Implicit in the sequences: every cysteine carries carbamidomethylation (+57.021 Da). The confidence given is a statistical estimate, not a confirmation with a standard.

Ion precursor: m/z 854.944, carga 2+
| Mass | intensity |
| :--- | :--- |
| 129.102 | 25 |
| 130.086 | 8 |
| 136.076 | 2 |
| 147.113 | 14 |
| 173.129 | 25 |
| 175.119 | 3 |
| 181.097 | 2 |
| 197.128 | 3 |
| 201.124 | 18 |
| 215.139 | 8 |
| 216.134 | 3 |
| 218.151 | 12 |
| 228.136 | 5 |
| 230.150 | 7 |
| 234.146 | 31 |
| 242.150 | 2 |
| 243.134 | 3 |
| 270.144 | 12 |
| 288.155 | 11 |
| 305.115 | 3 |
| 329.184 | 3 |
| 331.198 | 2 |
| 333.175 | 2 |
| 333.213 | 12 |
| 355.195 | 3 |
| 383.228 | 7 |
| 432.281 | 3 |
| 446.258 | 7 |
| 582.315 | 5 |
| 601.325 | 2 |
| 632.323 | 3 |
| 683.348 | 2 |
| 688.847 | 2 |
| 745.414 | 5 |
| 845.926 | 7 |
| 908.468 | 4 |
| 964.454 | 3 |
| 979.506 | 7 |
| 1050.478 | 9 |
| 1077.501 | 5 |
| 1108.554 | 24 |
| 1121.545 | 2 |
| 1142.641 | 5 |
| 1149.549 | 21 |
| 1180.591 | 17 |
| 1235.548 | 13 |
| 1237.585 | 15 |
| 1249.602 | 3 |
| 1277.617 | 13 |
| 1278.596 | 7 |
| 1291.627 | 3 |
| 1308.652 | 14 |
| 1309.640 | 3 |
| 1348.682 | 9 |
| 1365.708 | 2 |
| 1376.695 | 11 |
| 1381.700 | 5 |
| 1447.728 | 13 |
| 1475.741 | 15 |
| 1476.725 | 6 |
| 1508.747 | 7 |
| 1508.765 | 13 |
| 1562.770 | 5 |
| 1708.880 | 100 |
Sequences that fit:
  SISIQAGENGAVQVVSK and a sodium ion in place of a proton (+21.982 Da), position not fixed by the fragments: probable, 90%
Protein match: Ribosomal eL28/Mak16 domain-containing protein (BJF96_g4611, A0A2J8DQP3)
Location: 59-75
Protein's organism: Verticillium dahliae
Observed mass: 1707.873 Da
Interpreted peaks: y1+ (147.11); y2+ (234.15); y3+ (333.21); y4+ (432.28); y12+ (1180.59); y13+ (1308.65); y15+ (1508.77); b2+ (201.12); b3+ (288.16); b11+ (1050.48); b12+ (1149.55); b13+ (1277.62); b14+ (1376.70); b15+ (1475.74); b16+ (1562.77); y1-H2O+ (129.10); y1-NH3+ (130.09); y2-H2O+ (216.13); y13-NH3+ (1291.63); b3-H2O+ (270.14); b4-H2O+ (383.23); b6-H2O+ (582.32); a2+ (173.13); a14+ (1348.68); prec+ (1708.88); internal-VQ (228.14); internal-IQ (242.15); internal-SIQ (329.18)
Further peaks fit a co-eluting peptide: ELTKEEAYIADLDAK (2+, m/z 854.94): y2+ (218.15); b2+ (243.13); y3+ (333.18); y4+ (446.26); y6+ (632.32); y7+ (745.41); y8+ (908.47); y9+ (979.51); y10+ (1108.55)

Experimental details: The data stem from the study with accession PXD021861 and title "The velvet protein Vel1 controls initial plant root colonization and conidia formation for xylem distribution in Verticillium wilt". The analysed material came from Verticillium dahliae JR2. Recorded for this sample: strain: JR2; material: mycelium; medium: potato dextrose medium; time: 72 h growth; extract: GFP-Trap affinity pull-down. Protease: trypsin. MS instrument: Q Exactive HF. Fragments with a clear isotope pattern were recalculated as singly charged ions.